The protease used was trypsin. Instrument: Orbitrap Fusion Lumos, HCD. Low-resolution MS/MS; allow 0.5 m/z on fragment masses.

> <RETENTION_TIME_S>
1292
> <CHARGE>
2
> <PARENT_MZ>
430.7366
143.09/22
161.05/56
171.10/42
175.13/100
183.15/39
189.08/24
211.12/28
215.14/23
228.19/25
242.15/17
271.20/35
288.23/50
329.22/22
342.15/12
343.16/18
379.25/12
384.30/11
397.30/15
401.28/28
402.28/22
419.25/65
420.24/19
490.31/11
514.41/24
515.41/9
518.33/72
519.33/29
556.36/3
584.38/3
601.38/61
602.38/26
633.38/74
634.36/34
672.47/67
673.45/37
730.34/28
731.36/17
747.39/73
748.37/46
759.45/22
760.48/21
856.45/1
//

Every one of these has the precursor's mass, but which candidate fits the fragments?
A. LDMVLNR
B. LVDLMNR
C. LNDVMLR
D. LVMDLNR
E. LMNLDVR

(C)
How many b and y ions does each candidate match? 3 for A, 3 for B, 8 for C, 3 for D and 2 for E.

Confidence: near certain
Explained peaks: 175.13 y1, 288.23 y2, 419.25 y3, 518.33 y4, 633.38 y5, 747.39 y6, 228.19 b2, 343.16 b3, 271.20 y2-NH3, 401.28 y3-H2O, 730.34 y6-NH3, 211.12 b2-NH3, 556.36 b5-NH3, 420.24 y3 M+1, 519.33 y4 M+1, 634.36 y5 M+1, 731.36 y6-NH3 M+1, 748.37 y6 M+1